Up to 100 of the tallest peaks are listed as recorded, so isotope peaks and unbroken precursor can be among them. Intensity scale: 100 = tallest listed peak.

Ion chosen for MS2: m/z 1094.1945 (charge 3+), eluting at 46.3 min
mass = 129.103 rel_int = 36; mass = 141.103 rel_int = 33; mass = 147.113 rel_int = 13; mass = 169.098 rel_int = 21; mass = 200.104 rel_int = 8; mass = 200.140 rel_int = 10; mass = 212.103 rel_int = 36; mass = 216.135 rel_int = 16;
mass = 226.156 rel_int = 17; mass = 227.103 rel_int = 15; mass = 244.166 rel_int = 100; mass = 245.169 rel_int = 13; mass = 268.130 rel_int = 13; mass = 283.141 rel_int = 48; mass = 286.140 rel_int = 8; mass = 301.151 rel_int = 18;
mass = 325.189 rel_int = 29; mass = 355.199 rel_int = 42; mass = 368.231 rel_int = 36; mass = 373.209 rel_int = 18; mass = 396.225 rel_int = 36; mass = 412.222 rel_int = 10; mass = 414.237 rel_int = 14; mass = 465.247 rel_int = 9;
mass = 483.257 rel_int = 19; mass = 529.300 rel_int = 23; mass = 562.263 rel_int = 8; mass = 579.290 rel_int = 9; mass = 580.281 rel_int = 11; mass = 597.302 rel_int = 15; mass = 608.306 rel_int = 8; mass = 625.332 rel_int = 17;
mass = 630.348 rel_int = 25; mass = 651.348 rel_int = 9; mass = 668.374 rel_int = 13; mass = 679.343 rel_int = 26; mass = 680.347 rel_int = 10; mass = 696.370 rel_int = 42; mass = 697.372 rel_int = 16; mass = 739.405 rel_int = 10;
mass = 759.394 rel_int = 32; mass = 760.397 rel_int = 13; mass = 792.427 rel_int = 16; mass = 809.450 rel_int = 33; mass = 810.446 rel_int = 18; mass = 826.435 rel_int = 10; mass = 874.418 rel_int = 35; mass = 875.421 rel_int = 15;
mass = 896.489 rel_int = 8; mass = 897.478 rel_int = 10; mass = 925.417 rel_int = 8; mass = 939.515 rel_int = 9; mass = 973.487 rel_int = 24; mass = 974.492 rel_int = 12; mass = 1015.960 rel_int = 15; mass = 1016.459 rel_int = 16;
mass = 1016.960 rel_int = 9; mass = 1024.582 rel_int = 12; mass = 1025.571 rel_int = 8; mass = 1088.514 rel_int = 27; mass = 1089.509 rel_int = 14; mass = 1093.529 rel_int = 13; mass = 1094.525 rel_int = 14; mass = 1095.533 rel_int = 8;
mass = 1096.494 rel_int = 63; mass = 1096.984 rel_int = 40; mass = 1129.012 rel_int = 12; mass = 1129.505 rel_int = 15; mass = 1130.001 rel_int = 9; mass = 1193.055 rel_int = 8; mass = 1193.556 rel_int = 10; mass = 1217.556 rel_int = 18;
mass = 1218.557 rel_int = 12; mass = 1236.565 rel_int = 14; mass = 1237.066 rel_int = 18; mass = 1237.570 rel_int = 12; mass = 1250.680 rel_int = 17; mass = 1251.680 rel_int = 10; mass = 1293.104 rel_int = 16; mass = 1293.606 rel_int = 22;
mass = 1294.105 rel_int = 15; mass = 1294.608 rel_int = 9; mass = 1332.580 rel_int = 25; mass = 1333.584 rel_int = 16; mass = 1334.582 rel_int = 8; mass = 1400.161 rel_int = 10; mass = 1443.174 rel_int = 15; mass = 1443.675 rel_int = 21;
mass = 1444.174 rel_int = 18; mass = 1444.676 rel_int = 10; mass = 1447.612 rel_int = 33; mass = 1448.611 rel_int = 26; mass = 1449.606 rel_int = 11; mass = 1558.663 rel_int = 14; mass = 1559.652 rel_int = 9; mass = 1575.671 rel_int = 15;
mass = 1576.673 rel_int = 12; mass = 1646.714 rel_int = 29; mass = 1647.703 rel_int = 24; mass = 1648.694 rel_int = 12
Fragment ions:
| m/z | ion |
|---|---|
| 147.113 | y_1 |
| 244.166 | y_2 |
| 373.209 | y_3 |
| 529.300 | y_5 |
| 630.348 | y_6 |
| 759.394 | y_7 |
| 874.418 | y_8 |
| 973.487 | y_9 |
| 1088.514 | y_10 |
| 1217.556 | y_11 |
| 1332.580 | y_12 |
| 1447.612 | y_13 |
| 1575.671 | y_14 |
| 1646.714 | y_15 |
| 1015.960 | y_19++ |
| 1129.012 | y_21++ |
| 1193.055 | y_22++ |
| 1236.565 | y_23++ |
| 1293.104 | y_24++ |
| 1443.174 | y_27++ |
| 169.098 | b_2 |
| 283.141 | b_3 |
| 396.225 | b_4 |
| 483.257 | b_5 |
| 597.302 | b_6 |
| 696.370 | b_7 |
| 809.450 | b_8 |
| 896.489 | b_9 |
| 1024.582 | b_10 |
| 1250.680 | b_12 |
| 129.103 | y_1-H2O |
| 226.156 | y_2-H2O |
| 355.199 | y_3-H2O |
| 465.247 | b_5-H2O |
| 579.290 | b_6-H2O |
| 679.343 | b_7-NH3 |
| 792.427 | b_8-NH3 |
| 141.103 | a_2 |
| 368.231 | a_4 |
| 668.374 | a_7 |
| 200.104 | int. AQ |
| 212.103 | int. PN |
| 216.135 | int. SK |
| 227.103 | int. PE |
| 268.130 | int. PST-H2O |
| 286.140 | int. PST |
| 301.151 | int. SNV |
| 325.189 | int. PNL |
| 412.222 | int. PNLS |
| 414.237 | int. LSNV |
| 625.332 | int. PNLSNV |
| 245.169 | y_2 isotope |
| 680.347 | b_7-NH3 isotope |
| 697.372 | b_7 isotope |
| 760.397 | y_7 isotope |
| 810.446 | b_8 isotope |
| 875.421 | y_8 isotope |
| 974.492 | y_9 isotope |
| 1016.459 | y_19++ isotope |
| 1016.960 | y_19++ 2nd isotope |
| 1089.509 | y_10 isotope |
| 1129.505 | y_21++ isotope |
| 1130.001 | y_21++ 2nd isotope |
| 1193.556 | y_22++ isotope |
| 1218.557 | y_11 isotope |
| 1237.066 | y_23++ isotope |
| 1237.570 | y_23++ 2nd isotope |
| 1251.680 | b_12 isotope |
| 1293.606 | y_24++ isotope |
| 1294.105 | y_24++ 2nd isotope |
| 1294.608 | y_24++ 3rd isotope |
| 1333.584 | y_12 isotope |
| 1334.582 | y_12 2nd isotope |
| 1443.675 | y_27++ isotope |
| 1444.174 | y_27++ 2nd isotope |
| 1444.676 | y_27++ 3rd isotope |
| 1448.611 | y_13 isotope |
| 1449.606 | y_13 2nd isotope |
| 1576.673 | y_14 isotope |
Suggested sequence: APNLSNVISKPEPSTVAQDDEDVDETGVEPK, 0.99
PTMs: none | Formula: C138H222N36O56 | Mass error: -0.4 ppm | Matched intensity: 84% | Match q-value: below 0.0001 | Order not fixed by the main ion series: A1-P2, P11-E12, P13-V16, G27-V28

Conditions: Proteolysis was carried out with trypsin. The fragmentation method was HCD.